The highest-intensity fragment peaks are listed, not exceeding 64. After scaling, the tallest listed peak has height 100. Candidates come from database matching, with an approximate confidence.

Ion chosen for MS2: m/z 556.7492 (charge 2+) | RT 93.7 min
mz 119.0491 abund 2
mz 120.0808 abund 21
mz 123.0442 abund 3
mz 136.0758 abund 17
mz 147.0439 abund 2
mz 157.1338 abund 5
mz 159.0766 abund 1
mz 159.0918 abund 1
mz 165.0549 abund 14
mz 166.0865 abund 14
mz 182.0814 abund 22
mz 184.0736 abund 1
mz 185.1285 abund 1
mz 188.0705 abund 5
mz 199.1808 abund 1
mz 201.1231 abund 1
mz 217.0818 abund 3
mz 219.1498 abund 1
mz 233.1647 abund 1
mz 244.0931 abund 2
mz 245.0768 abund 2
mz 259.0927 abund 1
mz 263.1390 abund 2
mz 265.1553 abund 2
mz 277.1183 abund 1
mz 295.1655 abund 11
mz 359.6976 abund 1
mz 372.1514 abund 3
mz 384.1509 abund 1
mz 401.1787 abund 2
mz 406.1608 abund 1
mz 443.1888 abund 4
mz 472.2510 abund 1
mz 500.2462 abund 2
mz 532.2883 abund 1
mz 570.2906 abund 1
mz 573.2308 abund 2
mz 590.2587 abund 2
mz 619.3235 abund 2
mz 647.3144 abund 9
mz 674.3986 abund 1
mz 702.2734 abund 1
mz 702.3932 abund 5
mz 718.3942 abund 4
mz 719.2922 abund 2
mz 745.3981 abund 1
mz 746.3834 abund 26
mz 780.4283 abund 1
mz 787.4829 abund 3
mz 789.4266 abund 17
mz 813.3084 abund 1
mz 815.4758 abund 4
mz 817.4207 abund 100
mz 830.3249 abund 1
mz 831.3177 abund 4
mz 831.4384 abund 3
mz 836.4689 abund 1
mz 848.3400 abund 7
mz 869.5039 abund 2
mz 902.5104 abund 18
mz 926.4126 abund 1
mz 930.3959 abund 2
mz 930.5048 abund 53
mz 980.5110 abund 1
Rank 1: NEQAFEEVF (secure)
PTMs: none | Cleavages seen: 6 of 8 | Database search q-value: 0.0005 | Source protein: Replication protein A 70 kDa DNA-binding subunit (RPA1, P27694) | Residues: 554-562 | Organism: Homo sapiens | Observed mass: 1111.484 Da | Residues the ladder does not order: N1-E2
Fragment ions: 120.0808 [imm F] | 166.0865 [y1] | 848.3400 [b7] | 443.1888 [b4] | 831.3177 [b7-NH3] | 372.1514 [b3] | 590.2587 [b5] | 265.1553 [y2] | 244.0931 [b2] | 573.2308 [b5-NH3] | 702.2734 [b6-NH3] | 830.3249 [b7-H2O]
Apparently also in the isolation window: DERVFVALY (2+, m/z 556.29): 182.0814 [y1] | 245.0768 [b2] | 295.1655 [y2] | 401.1787 [b3] | 500.2462 [b4] | 647.3144 [b5] | 746.3834 [b6] | 817.4207 [b7] | 930.5048 [b8]

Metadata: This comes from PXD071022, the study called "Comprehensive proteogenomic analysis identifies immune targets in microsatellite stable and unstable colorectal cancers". Biological source: Homo sapiens. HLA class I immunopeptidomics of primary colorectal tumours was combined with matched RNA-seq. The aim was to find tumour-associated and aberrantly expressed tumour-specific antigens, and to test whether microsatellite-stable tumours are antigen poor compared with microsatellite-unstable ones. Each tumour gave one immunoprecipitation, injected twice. The sample: material: primary tumor tissue (large intestine); clinical group: colorectal adenocarcinoma; extract: HLA class I peptides (W6/32 immunoprecipitation). The peptides were analyzed without enzymatic digestion. Which instrument? Orbitrap Ascend.